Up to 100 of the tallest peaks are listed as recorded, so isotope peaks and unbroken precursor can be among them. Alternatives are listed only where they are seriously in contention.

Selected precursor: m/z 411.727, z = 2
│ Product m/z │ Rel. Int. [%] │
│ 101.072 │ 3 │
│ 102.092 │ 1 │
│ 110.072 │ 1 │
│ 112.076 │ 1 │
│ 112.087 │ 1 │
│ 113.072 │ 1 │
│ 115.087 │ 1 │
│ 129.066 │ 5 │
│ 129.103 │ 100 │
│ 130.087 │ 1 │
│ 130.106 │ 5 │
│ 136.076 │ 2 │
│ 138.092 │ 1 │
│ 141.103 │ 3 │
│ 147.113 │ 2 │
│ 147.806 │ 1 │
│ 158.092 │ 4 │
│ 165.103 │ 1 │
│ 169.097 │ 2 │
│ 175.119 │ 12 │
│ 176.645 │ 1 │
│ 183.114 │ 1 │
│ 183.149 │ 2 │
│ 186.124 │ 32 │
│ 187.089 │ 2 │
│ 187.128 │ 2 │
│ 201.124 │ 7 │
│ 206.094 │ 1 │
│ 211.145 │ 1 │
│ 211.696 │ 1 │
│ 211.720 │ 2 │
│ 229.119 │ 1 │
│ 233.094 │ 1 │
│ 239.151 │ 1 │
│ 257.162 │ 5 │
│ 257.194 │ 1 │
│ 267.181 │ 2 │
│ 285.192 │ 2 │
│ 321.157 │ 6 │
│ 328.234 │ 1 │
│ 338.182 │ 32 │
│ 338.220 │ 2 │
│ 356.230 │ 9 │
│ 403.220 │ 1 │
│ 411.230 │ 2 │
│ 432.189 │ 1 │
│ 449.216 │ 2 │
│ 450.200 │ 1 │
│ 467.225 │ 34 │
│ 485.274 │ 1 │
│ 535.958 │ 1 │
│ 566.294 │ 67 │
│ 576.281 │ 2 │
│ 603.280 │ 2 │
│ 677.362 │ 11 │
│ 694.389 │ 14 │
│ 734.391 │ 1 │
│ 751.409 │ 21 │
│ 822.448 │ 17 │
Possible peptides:
  AGKVEYR, 0.99
Mods: none; Calculated mass: 821.4396 Da; Bonds covered: 6 of 6; From protein: Large ribosomal subunit protein uL1 (rplA, Q06797); Location: 158-164; Organism: Bacillus subtilis; Residues the ladder does not order: none
Fragment annotation: 566.294 [y4], 467.225 [y3], 338.182 [y2], 186.124 [internal-GK], 751.409 [y6], 822.448 [precursor], 694.389 [y5], 175.119 [y1], 677.362 [y5-17], 356.230 [b4], 201.124 [internal-VE-28], 321.157 [y2-17], 257.162 [b3], 129.066 [b2], 158.092 [y1-17], 101.072 [a2], 136.076 [Y immonium], 285.192 [internal-GKV], 187.128 [internal-GK isotope], 338.220 [b4-18], 449.216 [y3-18], 328.234 [a4], 485.274 [b5], 229.119 [internal-VE], 112.087 [R-17 immonium], 450.200 [y3-17], 239.151 [b3-18], 734.391 [y6-17]

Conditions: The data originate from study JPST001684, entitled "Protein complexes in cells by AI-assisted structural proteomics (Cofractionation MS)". Species sampled: Bacillus subtilis subsp. subtilis str. 168. Recorded for this sample: strain: 168. The proteins were cleaved with trypsin. The data come from Q Exactive.